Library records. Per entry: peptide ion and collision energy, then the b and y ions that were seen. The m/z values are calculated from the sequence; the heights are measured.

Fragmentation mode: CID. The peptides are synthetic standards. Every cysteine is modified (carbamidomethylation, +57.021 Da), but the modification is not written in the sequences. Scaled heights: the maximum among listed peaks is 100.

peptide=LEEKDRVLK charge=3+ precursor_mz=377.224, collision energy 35
	"130.602","3" (y2^2)
	"147.113","5" (y1)
	"243.134","20" (b2)
	"258.187","8" (y4^2)
	"260.197","1" (y2)
	"315.700","3" (y5^2)
	"359.265","5" (y3)
	"379.748","1" (y6^2)
	"386.203","2" (b6^2)
	"435.738","56" (b7^2)
	"444.269","100" (y7^2)
	"492.280","13" (b8^2)
	"500.271","18" (b4)
	"508.790","67" (y8^2)
	"515.366","3" (y4)
	"615.298","3" (b5)
	"630.393","3" (y5)
	"870.468","2" (b7)

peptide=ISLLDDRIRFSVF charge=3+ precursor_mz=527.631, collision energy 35
	"166.086","3" (y1)
	"201.123","5" (b2)
	"314.207","1" (b3)
	"352.187","1" (y3)
	"384.724","3" (y6^2)
	"427.292","4" (b4)
	"462.774","4" (y7^2)
	"463.769","4" (b8^2)
	"499.255","19" (y4)
	"520.288","13" (y8^2)
	"542.318","2" (b5)
	"577.801","7" (y9^2)
	"634.343","22" (y10^2)
	"655.356","1" (y5)
	"658.870","4" (b11^2)
	"690.885","100" (y11^2)
	"708.404","51" (b12^2)
	"734.401","79" (y12^2)
	"813.446","1" (b7)

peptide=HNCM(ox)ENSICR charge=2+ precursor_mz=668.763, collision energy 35
	"252.109","62" (b2)
	"335.150","22" (y2)
	"344.613","5" (b5^2)
	"412.140","5" (b3)
	"445.150","3" (b7^2)
	"448.234","12" (y3)
	"535.266","36" (y4)
	"543.212","10" (y8^2)
	"559.175","14" (b4)
	"581.707","7" (b9^2)
	"600.234","78" (y9^2)
	"649.309","41" (y5)
	"688.218","14" (b5)
	"778.351","33" (y6)
	"802.261","7" (b6)
	"889.293","7" (b7)
	"925.387","31" (y7)
	"1002.377","17" (b8)
	"1085.417","100" (y8)
	"1162.407","12" (b9)
	"1199.460","45" (y9)

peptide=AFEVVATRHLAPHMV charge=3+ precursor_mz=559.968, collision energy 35
	"219.113","11" (b2)
	"249.127","6" (y2)
	"277.641","3" (y5^2)
	"348.155","8" (b3)
	"386.186","11" (y3)
	"402.713","3" (y7^2)
	"437.743","3" (b8^2)
	"447.224","10" (b4)
	"480.763","3" (y8^2)
	"483.238","17" (y4)
	"506.272","11" (b9^2)
	"531.287","13" (y9^2)
	"546.292","10" (b5)
	"554.276","3" (y5)
	"566.806","6" (y10^2)
	"598.333","10" (b11^2)
	"616.340","45" (y11^2)
	"617.329","8" (b6)
	"646.859","4" (b12^2)
	"665.874","49" (y12^2)
	"667.360","17" (y6)
	"715.389","100" (b13^2)
	"718.377","1" (b7)
	"730.396","92" (y13^2)
	"780.909","10" (b14^2)
	"803.930","3" (y14^2)
	"804.419","7" (y7)
	"874.478","4" (b8)
	"1195.658","3" (b11)

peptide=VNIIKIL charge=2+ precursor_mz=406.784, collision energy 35
	"132.102","30" (y1)
	"214.119","53" (b2)
	"245.186","12" (y2)
	"284.694","1" (b5^2)
	"300.228","2" (y5^2)
	"327.203","35" (b3)
	"341.237","33" (b6^2)
	"357.250","4" (y6^2)
	"440.287","1" (b4)
	"486.365","40" (y4)
	"568.382","13" (b5)
	"599.449","100" (y5)
	"681.466","79" (b6)
	"713.492","24" (y6)

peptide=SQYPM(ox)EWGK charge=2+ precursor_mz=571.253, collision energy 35
	"204.134","3" (y2)
	"216.098","44" (b2)
	"379.161","32" (b3)
	"382.176","1" (y6^2)
	"390.214","5" (y3)
	"463.707","16" (y7^2)
	"519.256","4" (y4)
	"527.737","1" (y8^2)
	"623.249","2" (b5)
	"666.292","1" (y5)
	"752.292","4" (b6)
	"763.344","95" (y6)
	"926.408","100" (y7)
	"938.371","6" (b7)
	"995.393","1" (b8)

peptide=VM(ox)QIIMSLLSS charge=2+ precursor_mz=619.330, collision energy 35
	"193.082","3" (y2)
	"306.166","3" (y3)
	"375.170","4" (b3)
	"419.250","6" (y4)
	"488.254","14" (b4)
	"506.282","19" (y5)
	"601.338","100" (b5)
	"637.323","9" (y6)
	"732.378","15" (b6)
	"750.407","4" (y7)
	"819.410","6" (b7)
	"863.491","2" (y8)
	"932.494","5" (b8)
	"991.549","2" (y9)
	"1045.578","7" (b9)
	"1132.610","2" (b10)

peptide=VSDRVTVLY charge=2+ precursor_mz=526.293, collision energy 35
	"182.081","36" (y1)
	"295.165","39" (y2)
	"379.214","4" (b7^2)
	"394.234","6" (y3)
	"435.756","76" (b8^2)
	"458.236","2" (b4)
	"495.281","3" (y4)
	"557.304","5" (b5)
	"658.352","13" (b6)
	"757.420","65" (b7)
	"865.478","4" (y7)
	"870.504","100" (b8)

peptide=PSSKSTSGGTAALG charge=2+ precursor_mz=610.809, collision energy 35
	"185.092","2" (b2)
	"189.123","3" (y2)
	"260.160","3" (y3)
	"272.124","2" (b3)
	"400.219","10" (b4)
	"432.245","2" (y5)
	"445.714","2" (b10^2)
	"481.233","11" (b11^2)
	"487.251","6" (b5)
	"489.267","2" (y6)
	"516.751","75" (b12^2)
	"518.767","3" (y12^2)
	"546.288","21" (y7)
	"562.283","6" (y13^2)
	"573.293","100" (b13^2)
	"588.299","16" (b6)
	"633.320","4" (y8)
	"675.331","11" (b7)
	"732.352","6" (b8)
	"734.368","3" (y9)
	"789.374","6" (b9)
	"821.400","4" (y10)
	"890.421","8" (b10)
	"949.495","1" (y11)
	"961.458","19" (b11)
	"1032.496","24" (b12)
	"1036.527","7" (y12)
	"1123.559","2" (y13)

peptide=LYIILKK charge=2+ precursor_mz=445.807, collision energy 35
	"147.113","4" (y1)
	"275.208","3" (y2)
	"277.155","38" (b2)
	"307.734","3" (y5^2)
	"388.292","10" (y3)
	"389.265","8" (y6^2)
	"390.239","13" (b3)
	"501.376","31" (y4)
	"503.323","7" (b4)
	"614.460","100" (y5)
	"616.407","6" (b5)
	"744.502","2" (b6)
	"777.523","12" (y6)